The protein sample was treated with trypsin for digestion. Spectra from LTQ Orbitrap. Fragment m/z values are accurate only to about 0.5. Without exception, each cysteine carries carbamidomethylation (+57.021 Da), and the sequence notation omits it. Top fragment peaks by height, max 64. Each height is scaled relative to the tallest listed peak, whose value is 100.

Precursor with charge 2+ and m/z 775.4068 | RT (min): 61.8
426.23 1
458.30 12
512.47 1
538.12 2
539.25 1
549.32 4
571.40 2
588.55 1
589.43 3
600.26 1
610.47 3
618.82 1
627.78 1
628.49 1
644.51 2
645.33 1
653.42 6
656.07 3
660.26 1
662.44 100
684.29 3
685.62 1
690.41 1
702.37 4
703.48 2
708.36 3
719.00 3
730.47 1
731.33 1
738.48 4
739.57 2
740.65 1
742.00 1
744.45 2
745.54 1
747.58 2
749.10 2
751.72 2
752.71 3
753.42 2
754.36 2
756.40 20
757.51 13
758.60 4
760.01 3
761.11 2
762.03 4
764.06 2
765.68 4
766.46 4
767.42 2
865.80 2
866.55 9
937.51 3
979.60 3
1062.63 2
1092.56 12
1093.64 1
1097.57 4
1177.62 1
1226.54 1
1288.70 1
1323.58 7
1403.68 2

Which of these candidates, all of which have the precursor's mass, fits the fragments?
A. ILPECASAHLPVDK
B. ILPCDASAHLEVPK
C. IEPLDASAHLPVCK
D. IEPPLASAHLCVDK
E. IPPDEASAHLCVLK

ILPECASAHLPVDK, choice A. Matched ions (b and y): 18 for A, 8 for B, 6 for C, 7 for D and 4 for E.

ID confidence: 99%
Explained peaks:
mz,ion
458.30,y4
571.40,y5
708.36,y6
866.55,y8
937.51,y9
1097.57,y10
549.32,y10^2+
1323.58,y12
662.44,y12^2+
719.00,y13^2+
684.29,b6
979.60,b9
1092.56,b10
1288.70,b12
1403.68,b13
702.37,b13^2+
753.42,b7-H2O
754.36,b7-NH3
766.46,parent-H2O^2+
1093.64,b10 13C